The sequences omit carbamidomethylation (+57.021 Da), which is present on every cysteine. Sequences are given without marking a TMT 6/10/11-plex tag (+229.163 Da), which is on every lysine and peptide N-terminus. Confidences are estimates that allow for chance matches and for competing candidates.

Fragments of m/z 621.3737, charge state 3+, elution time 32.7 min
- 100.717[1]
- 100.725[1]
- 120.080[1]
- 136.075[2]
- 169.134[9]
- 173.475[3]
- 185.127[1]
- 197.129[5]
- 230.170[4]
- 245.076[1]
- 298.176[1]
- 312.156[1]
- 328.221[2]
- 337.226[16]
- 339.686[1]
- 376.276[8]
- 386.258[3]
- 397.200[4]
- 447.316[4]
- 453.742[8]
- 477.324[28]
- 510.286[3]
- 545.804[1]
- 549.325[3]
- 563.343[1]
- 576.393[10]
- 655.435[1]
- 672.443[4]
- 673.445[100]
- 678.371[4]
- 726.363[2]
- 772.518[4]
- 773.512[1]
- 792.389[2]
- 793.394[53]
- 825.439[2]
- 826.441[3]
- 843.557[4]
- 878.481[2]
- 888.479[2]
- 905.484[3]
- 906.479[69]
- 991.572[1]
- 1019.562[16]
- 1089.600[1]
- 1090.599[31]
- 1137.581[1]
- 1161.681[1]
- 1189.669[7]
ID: GVYEDLLAVPVTK
Estimated confidence: near certain
Mods: only the fixed ones
Calculated monoisotopic mass: 1861.0966 Da
Precursor mass error: +1.4 ppm
Share of listed intensity explained: 88%
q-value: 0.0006
Source protein: proline--tRNA ligase (CHLRE_10g429100v5, A0A2K3D9Q8)
Protein positions: 240-252
Taxon: Chlamydomonas reinhardtii
Measured neutral mass: 1861.099 Da
Order not fixed by the main ion series: G1-V2
Annotated peaks: 376.276 [y1], 477.324 [y2], 576.393 [y3], 673.445 [y4], 337.226 [y4++], 772.518 [y5], 843.557 [y6], 386.258 [b2], 549.325 [b3], 678.371 [b4], 793.394 [b5], 906.479 [b6], 1019.562 [b7], 1090.599 [b8], 1189.669 [b9], 655.435 [y4-H2O], 328.221 [y4-H2O++], 878.481 [a6], 991.572 [a7], 1161.681 [a9], 169.134 [int(VP-CO)], 185.127 [int(LA)], 197.129 [int(VP)], 245.076 [int(ED)], 298.176 [int(PVT)], 136.075 [Y immonium], 230.170 [cleaved tag]

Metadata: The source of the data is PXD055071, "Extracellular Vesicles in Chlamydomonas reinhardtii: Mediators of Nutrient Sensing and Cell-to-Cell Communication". The sample derives from Chlamydomonas reinhardtii. Experimental condition: material: extracellular vesicles from culture medium. For digestion, trypsin was used. These are HCD spectra acquired on Orbitrap Fusion.